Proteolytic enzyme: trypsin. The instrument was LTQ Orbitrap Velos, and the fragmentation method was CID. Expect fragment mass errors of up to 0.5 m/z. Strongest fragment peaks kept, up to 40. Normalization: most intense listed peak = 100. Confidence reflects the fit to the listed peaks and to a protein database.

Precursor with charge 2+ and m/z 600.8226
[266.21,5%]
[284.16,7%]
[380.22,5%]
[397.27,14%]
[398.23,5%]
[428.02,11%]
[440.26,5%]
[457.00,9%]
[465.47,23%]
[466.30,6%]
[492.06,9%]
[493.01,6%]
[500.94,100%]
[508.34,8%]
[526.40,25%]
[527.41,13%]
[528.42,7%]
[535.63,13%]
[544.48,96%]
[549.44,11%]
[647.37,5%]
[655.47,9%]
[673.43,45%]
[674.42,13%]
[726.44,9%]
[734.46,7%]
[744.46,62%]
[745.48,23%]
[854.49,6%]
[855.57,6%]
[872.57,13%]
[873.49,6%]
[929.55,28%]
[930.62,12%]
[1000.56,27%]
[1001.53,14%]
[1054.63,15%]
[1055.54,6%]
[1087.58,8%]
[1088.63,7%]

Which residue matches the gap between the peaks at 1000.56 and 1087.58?
The step is 87.02; serine (S) has residue mass 87.03 and matches it.

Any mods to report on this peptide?
The answer is no.

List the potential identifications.
ISAGQAFELHK
Est. probability: 99%

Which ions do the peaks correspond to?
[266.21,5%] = y2-H2O
[284.16,7%] = y2
[380.22,5%] = y3-NH3
[397.27,14%] = y3
[398.23,5%] = y3 13C
[428.02,11%] = y7-H2O 2+
[440.26,5%] = b5-NH3
[457.00,9%] = none
[465.47,23%] = y8 2+
[466.30,6%] = none
[492.06,9%] = y9-H2O 2+
[493.01,6%] = none
[500.94,100%] = y9 2+
[508.34,8%] = y4-H2O
[526.40,25%] = y4
[527.41,13%] = none
[528.42,7%] = none
[535.63,13%] = none
[544.48,96%] = y10 2+
[549.44,11%] = none
[647.37,5%] = a7
[655.47,9%] = y5-H2O
[673.43,45%] = y5
[674.42,13%] = y5 13C
[726.44,9%] = y6-H2O
[734.46,7%] = none
[744.46,62%] = y6
[745.48,23%] = y6 13C
[854.49,6%] = y7-H2O
[855.57,6%] = none
[872.57,13%] = y7
[873.49,6%] = y7 13C
[929.55,28%] = y8
[930.62,12%] = y8 13C
[1000.56,27%] = y9
[1001.53,14%] = y9 13C
[1054.63,15%] = b10
[1055.54,6%] = b10 13C
[1087.58,8%] = y10
[1088.63,7%] = y10 13C

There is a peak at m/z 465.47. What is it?
For m/z 465.47, the assignment is y8 2+: the last 8 residues (GQAFELHK), charge 2+.

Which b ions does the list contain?
b10.

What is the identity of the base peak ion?
At m/z 500.94: y9 2+, corresponding to the last 9 residues (AGQAFELHK), charge 2+.

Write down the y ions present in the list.
y2, y3, y4, y5, y6, y7, y8, y9 and y10.